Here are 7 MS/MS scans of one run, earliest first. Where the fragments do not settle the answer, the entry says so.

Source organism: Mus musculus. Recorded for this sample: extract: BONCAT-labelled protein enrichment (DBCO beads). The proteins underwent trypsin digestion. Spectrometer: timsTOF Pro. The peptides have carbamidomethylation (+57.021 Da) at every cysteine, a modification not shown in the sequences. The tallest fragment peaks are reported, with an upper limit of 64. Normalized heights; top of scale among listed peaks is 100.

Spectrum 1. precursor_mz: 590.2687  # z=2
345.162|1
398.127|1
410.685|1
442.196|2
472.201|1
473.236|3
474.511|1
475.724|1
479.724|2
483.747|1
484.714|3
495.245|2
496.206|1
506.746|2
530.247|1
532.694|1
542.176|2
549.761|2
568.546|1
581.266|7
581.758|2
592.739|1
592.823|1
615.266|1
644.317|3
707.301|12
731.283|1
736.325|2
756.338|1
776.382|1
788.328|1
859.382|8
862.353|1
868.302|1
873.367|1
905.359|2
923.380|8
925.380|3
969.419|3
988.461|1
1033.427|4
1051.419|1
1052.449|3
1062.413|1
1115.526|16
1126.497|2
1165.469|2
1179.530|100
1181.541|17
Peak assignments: 496.206 [y4] | 707.301 [y6] | 923.380 [y8] | 473.236 [b4] | 1033.427 [b9] | 859.382 [y8-64] | 905.359 [y8-18] | 581.266 [precursor-18^2] | 581.758 [precursor-17^2] | 1179.530 [precursor]
Peptide call: KQSEPNSM(+15.99)DK [confident, 99%]
Mods: oxidation on M8; Elemental formula: C46H78N14O20S; Theoretical neutral mass: 1178.5238 Da; Intensity explained: 61%; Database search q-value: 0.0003; Taxon: Mus musculus

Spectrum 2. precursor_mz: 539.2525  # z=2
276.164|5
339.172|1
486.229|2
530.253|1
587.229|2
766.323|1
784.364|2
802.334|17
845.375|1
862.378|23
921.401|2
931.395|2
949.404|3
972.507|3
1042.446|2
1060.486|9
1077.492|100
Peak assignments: 862.378 [y8] | 949.404 [y9] | 931.395 [b9] | 530.253 [precursor-18^2]
Peptide call: KSPSEGTDEK [fairly confident, 90%]
Mods: none; Elemental formula: C43H72N12O20; Theoretical neutral mass: 1076.4986 Da; Intensity explained: 17%; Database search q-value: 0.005; Taxon: Mus musculus

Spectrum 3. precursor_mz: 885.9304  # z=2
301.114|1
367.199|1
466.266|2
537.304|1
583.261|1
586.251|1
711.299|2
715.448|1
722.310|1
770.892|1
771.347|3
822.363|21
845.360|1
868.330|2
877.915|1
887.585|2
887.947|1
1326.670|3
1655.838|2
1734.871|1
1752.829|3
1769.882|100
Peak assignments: 715.448 [y6] | 1326.670 [y11] | 770.892 [y13^2] | 1655.838 [y14] | 711.299 [b6]
Peptide call: DDTLHETEDVKEAIR [fairly confident, 90%]
Mods: none; Elemental formula: C73H119N21O30; Theoretical neutral mass: 1769.8432 Da; Intensity explained: 6%; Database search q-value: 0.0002; Taxon: Mus musculus

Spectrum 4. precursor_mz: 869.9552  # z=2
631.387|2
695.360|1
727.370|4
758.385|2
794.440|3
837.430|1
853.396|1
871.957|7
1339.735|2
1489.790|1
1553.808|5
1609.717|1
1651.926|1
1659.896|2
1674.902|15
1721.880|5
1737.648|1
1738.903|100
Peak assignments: 631.387 [y5] | 794.440 [y6] | 727.370 [y12^2] | 1738.903 [precursor]
Peptide call: SVVNM(+15.99)ADVIYKDQLK [tentative, 60%]

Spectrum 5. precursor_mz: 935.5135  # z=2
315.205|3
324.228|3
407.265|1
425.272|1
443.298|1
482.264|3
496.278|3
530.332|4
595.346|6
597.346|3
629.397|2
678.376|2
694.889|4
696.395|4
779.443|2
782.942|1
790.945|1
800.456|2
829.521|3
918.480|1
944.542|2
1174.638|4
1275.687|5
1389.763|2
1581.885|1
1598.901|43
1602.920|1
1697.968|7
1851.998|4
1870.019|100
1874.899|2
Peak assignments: 315.205 [y3] | 443.298 [y4] | 530.332 [y5] | 629.397 [y6] | 829.521 [y8] | 944.542 [y9] | 1174.638 [y11] | 1275.687 [y12] | 694.889 [y13^2] | 1598.901 [y15] | 1697.968 [y16] | 482.264 [b5] | 595.346 [b6] | 696.395 [b7] | 1581.885 [y15-17] | 790.945 [y15-18^2] | 678.376 [b7-18] | 779.443 [b8-18] | 1870.019 [precursor] | 324.228 [internal PIL]
Peptide call: GDVPILTTEDSIVSKPAK [confident, 99%]
Mods: none; Elemental formula: C82H140N20O29; Theoretical neutral mass: 1869.0095 Da; Intensity explained: 90%; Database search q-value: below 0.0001; Taxon: Mus musculus

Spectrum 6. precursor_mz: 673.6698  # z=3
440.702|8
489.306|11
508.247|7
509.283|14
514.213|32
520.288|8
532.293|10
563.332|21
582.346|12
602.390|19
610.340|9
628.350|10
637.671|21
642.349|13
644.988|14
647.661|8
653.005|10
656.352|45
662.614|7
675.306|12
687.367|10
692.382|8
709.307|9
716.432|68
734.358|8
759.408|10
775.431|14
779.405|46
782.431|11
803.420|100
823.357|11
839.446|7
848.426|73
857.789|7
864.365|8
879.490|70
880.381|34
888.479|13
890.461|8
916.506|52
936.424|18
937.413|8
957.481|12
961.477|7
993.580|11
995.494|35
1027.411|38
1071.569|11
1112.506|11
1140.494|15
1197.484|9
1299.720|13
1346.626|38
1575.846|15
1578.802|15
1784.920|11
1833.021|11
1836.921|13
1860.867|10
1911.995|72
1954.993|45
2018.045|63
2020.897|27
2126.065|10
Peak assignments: 489.306 [y5] | 602.390 [y6] | 716.432 [y7] | 879.490 [y8] | 642.349 [y12^2] | 823.357 [b7] | 880.381 [b8] | 440.702 [b8^2] | 1027.411 [b9] | 514.213 [b9^2] | 1140.494 [b10] | 709.307 [b12^2] | 610.340 [y12-64^2] | 1112.506 [a10]
Peptide call: YTERDASGM(+15.99)LYNLASAIK [fairly confident, 90%]
Mods: oxidation on M9; Elemental formula: C87H139N23O30S; Theoretical neutral mass: 2017.9779 Da; Intensity explained: 25%; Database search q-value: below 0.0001; Taxon: Mus musculus

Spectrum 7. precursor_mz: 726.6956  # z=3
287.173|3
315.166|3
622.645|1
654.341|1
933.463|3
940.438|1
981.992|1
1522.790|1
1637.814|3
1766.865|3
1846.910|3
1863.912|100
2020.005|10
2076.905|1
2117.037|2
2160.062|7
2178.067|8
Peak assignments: 940.438 [y8] | 1522.790 [y14] | 1637.814 [y15] | 1766.865 [y16] | 1863.912 [y17] | 981.992 [y18^2] | 2020.005 [y19] | 315.166 [b4] | 287.173 [a4] | 2178.067 [precursor]
Peptide call: GTGVPEDGGLIKNPFDETFGK [fairly confident, 90%]
Mods: none; Elemental formula: C97H148N24O33; Theoretical neutral mass: 2177.0641 Da; Intensity explained: 88%; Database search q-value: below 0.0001; Taxon: Mus musculus